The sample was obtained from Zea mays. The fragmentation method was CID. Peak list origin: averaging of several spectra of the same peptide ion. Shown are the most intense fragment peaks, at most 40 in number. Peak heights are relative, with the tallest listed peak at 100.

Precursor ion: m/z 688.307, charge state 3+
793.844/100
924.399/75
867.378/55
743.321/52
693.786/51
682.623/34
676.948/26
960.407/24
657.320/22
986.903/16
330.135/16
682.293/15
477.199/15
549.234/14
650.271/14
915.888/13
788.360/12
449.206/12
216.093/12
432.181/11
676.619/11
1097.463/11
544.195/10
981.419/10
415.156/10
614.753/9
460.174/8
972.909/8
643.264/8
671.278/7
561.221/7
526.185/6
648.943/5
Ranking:
1. TNNFTVSAMHGDMPQQER (almost certain, 99%)
Modifications: none | Bonds covered: 12 of 17
Annotation:
m/z 216.093: b(2)+
m/z 330.135: b(3)+
m/z 449.206: a(4)+
m/z 460.174: b(4)-NH3+
m/z 477.199: b(4)+
m/z 549.234: y(9)++
m/z 561.221: b(5)-NH3+
m/z 614.753: y(10)++
m/z 650.271: y(11)++
m/z 657.320: y(5)+
m/z 682.293: prec-H2O+++
m/z 682.623: prec-NH3+++
m/z 693.786: y(12)++
m/z 743.321: y(13)++
m/z 788.360: y(6)+
m/z 793.844: y(14)++
m/z 867.378: y(15)++
m/z 915.888: y(16)-NH3++
m/z 924.399: y(16)++
m/z 960.407: y(8)+
m/z 972.909: y(17)-NH3++
m/z 981.419: y(17)++
m/z 1097.463: y(9)+